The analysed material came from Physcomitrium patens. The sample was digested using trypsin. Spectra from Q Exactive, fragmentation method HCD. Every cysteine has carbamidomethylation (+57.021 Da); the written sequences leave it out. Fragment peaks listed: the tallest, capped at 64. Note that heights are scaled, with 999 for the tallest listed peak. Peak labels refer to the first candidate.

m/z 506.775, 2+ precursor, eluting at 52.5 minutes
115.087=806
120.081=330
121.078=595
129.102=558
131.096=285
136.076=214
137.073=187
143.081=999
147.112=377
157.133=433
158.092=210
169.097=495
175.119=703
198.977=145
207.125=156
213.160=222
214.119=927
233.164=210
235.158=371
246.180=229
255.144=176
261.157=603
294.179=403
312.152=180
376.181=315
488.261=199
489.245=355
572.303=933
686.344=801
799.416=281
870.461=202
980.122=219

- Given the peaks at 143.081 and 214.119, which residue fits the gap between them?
  Between the peaks lies a gap of 71.038, matching alanine (A), for which the residue mass is 71.037.

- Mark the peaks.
  b2 at 143.081 | y5 at 572.303 | b3 at 214.119 | a2 at 115.087 | y6 at 686.344 | y2 at 261.157 | y1-H2O at 129.102 | y1 at 147.112 | y3 at 376.181 | y8 at 870.461 | int PVD at 312.152

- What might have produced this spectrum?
  AAAINPVDNK
Est. probability: 0.99

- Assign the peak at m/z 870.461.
  The ion observed at m/z 870.461 is y8. It represents the last 8 residues (AINPVDNK), charge 1+.

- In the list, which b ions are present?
  b2 and b3.

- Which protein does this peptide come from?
  Enoyl reductase (ER) domain-containing protein (LOC112279286, A0A7I4DHT4), residues 186 to 195.

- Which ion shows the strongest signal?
  Peak m/z 143.081 -> b2: the first 2 residues (AA), charge 1+.